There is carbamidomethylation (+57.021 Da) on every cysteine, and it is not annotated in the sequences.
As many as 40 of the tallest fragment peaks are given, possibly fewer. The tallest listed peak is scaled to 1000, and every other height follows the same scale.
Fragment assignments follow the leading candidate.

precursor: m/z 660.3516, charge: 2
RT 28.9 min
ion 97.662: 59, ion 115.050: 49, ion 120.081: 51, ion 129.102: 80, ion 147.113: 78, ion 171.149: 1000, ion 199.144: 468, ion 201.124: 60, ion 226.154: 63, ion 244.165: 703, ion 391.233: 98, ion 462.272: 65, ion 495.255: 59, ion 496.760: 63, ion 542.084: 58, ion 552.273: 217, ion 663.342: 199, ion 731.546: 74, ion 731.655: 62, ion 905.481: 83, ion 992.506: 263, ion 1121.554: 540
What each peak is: 147.113 y1, 244.165 y2, 391.233 y3, 462.272 y4, 663.342 y6, 905.481 y7, 992.506 y8, 496.760 y8 2+, 1121.554 y9, 199.144 b2, 129.102 y1-H2O, 226.154 y2-H2O, 552.273 y9-H2O 2+, 171.149 a2, 120.081 immonium F
Sequence: VVESK[+114.0429]NSAFPK, 99%
PTMs: a diglycine remnant of ubiquitin on K5; Intensity explained: 90%; Cleavages seen: 8 of 10; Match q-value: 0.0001; Source protein: Prostaglandin reductase 1 (Ptgr1, Q91YR9); Organism: Mus musculus

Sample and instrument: Derived from Mus musculus. Sample conditions: material: macrophages; treatment: lipopolysaccharide; extract: K-ε-GG ubiquitin remnant peptide enrichment. The proteins had been digested by trypsin. MS instrument: Q Exactive | fragmentation: HCD.